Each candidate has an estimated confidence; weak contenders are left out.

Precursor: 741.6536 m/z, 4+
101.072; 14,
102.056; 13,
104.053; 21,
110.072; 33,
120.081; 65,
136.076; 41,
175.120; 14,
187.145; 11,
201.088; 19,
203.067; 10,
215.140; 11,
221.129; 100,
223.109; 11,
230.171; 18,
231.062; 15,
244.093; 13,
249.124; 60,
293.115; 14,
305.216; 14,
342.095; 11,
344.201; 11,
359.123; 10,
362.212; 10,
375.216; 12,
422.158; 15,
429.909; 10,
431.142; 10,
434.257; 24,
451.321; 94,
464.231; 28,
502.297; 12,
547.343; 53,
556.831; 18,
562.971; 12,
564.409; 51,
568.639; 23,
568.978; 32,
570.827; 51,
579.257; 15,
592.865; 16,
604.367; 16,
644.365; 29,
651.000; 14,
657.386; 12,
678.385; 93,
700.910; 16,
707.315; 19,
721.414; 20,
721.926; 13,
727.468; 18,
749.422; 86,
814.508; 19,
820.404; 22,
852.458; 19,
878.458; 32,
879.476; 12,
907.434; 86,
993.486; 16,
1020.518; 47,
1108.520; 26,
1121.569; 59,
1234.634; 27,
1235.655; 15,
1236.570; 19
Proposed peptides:
1. (tmtpro)-GRGELVSHFLTSDMDSLSYLK(tmtpro): fairly high, 90%
PTMs: a TMTpro tag on the N-terminus and a TMTpro tag on K21
Chemical formula: C119[13C]14H213N29[15N]4O40S
Theoretical neutral mass: 2962.5719 Da
Cleavages seen: 9 of 20
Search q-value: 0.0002
Organism: Mus musculus
Observed mass: 2962.585 Da
Residues the ladder does not order: G1-S7, T11-D13, M14-L17
Assignments:
101.072; 14 n/a,
102.056; 13 imm(E),
104.053; 21 imm(M),
110.072; 33 imm(H),
120.081; 65 imm(F),
136.076; 41 imm(Y),
175.120; 14 n/a,
187.145; 11 n/a,
201.088; 19 n/a,
203.067; 10 n/a,
215.140; 11 n/a,
221.129; 100 n/a,
223.109; 11 n/a,
230.171; 18 n/a,
231.062; 15 n/a,
244.093; 13 n/a,
249.124; 60 n/a,
293.115; 14 n/a,
305.216; 14 whole tag,
342.095; 11 n/a,
344.201; 11 n/a,
359.123; 10 n/a,
362.212; 10 n/a,
375.216; 12 n/a,
422.158; 15 n/a,
429.909; 10 b9+++,
431.142; 10 n/a,
434.257; 24 n/a,
451.321; 94 y1,
464.231; 28 n/a,
502.297; 12 b7++,
547.343; 53 n/a,
556.831; 18 n/a,
562.971; 12 n/a,
564.409; 51 y2,
568.639; 23 b13+++,
568.978; 32 b13+++ 13C,
570.827; 51 b8++,
579.257; 15 n/a,
592.865; 16 n/a,
604.367; 16 n/a,
644.365; 29 b9++,
651.000; 14 n/a,
657.386; 12 n/a,
678.385; 93 n/a,
700.910; 16 b10++,
707.315; 19 n/a,
721.414; 20 n/a,
721.926; 13 n/a,
727.468; 18 y3,
749.422; 86 n/a,
814.508; 19 y4,
820.404; 22 n/a,
852.458; 19 b13++,
878.458; 32 n/a,
879.476; 12 n/a,
907.434; 86 n/a,
993.486; 16 n/a,
1020.518; 47 n/a,
1108.520; 26 n/a,
1121.569; 59 y17-H2O++,
1234.634; 27 n/a,
1235.655; 15 n/a,
1236.570; 19 n/a

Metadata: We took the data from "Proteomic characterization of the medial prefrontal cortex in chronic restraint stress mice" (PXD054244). Taxon: Mus musculus. Conditions of this sample: material: medial prefrontal cortex. Protease used: trypsin. The peptides were measured on Orbitrap Fusion Lumos.